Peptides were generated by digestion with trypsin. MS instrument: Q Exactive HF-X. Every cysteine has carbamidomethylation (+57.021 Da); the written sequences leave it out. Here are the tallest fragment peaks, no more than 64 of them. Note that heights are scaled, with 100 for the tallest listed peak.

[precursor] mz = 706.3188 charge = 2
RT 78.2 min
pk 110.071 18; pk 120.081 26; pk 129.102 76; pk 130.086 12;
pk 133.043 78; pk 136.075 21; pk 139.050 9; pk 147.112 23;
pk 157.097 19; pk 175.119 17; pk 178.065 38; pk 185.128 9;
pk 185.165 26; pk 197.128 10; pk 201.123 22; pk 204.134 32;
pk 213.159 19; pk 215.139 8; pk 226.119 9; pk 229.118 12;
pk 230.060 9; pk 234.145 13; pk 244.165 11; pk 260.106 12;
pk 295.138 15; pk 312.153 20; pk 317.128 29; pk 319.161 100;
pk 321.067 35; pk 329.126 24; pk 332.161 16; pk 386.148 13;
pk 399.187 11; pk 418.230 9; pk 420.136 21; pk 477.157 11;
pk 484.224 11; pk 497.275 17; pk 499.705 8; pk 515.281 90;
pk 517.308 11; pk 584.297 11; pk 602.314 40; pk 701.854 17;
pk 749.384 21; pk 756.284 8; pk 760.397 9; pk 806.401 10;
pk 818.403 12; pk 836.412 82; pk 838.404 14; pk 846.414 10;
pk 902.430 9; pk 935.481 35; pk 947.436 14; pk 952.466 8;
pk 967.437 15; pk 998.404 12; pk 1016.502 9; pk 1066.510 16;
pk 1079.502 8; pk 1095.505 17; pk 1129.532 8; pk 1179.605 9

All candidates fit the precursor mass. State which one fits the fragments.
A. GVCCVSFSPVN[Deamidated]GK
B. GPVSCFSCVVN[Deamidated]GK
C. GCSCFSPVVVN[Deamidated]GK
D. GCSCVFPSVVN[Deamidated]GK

GVCCVSFSPVN[Deamidated]GK, candidate A. How many b and y ions match? 13 for A, 5 for B, 5 for C and 5 for D.

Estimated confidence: firm
Explained peaks:
imm(F) 120.081
a2 129.102
y1-NH3 130.086
imm(C(cam)) 133.043
y1 147.112
b2 157.097
int(PV) 197.128
y2 204.134
int(VC) 260.106
int(PVN[Deamidated]) 312.153
b3 317.128
y3 319.161
int(CC) 321.067
int(FSP) 332.161
int(SPVN[Deamidated]) 399.187
y4 418.230
int(VCC) 420.136
b4 477.157
y5 515.281
y6-H2O 584.297
y6 602.314
y7 749.384
y8-H2O 818.403
y8 836.412
y9 935.481
y10 1095.505